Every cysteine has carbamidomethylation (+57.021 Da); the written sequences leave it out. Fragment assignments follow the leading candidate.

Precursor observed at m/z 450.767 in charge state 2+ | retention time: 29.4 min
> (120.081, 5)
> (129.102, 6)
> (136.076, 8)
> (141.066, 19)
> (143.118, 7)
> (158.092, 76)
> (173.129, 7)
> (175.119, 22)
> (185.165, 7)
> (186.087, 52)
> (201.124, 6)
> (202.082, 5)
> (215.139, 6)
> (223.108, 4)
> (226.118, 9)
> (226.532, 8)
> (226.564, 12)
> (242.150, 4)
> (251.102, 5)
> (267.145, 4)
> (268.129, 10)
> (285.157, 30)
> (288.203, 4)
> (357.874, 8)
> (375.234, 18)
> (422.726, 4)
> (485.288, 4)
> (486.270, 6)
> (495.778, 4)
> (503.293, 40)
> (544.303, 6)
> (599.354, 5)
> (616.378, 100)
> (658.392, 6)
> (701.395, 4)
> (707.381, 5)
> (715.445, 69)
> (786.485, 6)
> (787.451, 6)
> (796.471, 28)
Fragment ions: 175.119 y1 +R, 288.203 y2 +I, 375.234 y3 +S, 503.293 y4 +Q, 616.378 y5 +L, 715.445 y6 +V, 786.485 y7 +A, 186.087 b2 +NA, 285.157 b3 +V, 485.288 y4-H2O, 486.270 y4-NH3, 599.354 y5-NH3, 267.145 b3-H2O, 268.129 b3-NH3, 158.092 a2, 173.129 int SI-CO, 201.124 int SI, 242.150 int LQ
Candidate peptides:
1) NAVLQSIR, 99%
Cleavages seen: 7 of 7
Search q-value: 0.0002
Protein match: Multifunctional fusion protein (FOMPIDRAFT_1060130, S8E819)
Protein positions: 315-322
Precursor neutral mass: 899.519 Da
Residues whose order the peaks leave open: none

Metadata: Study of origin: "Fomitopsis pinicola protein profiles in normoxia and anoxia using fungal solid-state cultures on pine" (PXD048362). The sample was obtained from Fomitopsis pinicola. Digestion protease: trypsin. Mass spectrometer used: Orbitrap Exploris 480.